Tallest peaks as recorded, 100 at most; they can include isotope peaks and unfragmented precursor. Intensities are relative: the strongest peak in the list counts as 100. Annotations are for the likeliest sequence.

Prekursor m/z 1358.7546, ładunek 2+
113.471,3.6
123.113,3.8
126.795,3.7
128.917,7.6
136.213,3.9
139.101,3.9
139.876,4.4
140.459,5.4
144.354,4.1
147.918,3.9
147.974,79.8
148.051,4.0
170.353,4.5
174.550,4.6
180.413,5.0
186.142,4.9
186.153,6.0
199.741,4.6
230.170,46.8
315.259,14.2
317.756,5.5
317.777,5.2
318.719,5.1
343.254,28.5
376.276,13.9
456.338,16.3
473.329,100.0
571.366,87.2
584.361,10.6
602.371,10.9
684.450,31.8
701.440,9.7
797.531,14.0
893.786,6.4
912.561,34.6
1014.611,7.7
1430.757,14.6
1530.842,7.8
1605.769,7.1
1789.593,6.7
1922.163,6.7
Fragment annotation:
  376.276 y1
  473.329 y2
  602.371 y3
  701.440 y4
  343.254 b1
  456.338 b2
  571.366 b3
  684.450 b4
  797.531 b5
  912.561 b6
  1430.757 b12
  584.361 y3-H2O
  315.259 a1
  230.170 tag ion
Interpretation: (tmt)-IIDIIDTTGSGDVNTATVVEPK(tmt) (prob. 99%)
Modified residues: a TMT 6/10/11-plex tag on the N-terminus and a TMT 6/10/11-plex tag on K22
Elemental formula: C113[13C]8H204N26[15N]2O41
Intensity explained: 67%
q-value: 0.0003
Order not fixed by the main ion series: T7-D12, V13-V18

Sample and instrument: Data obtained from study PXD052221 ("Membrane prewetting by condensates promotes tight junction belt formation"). Sample: Canis lupus familiaris. The sample: strain: MDCK-II. Digestion enzyme: trypsin. The instrument in this experiment was Orbitrap Fusion Lumos.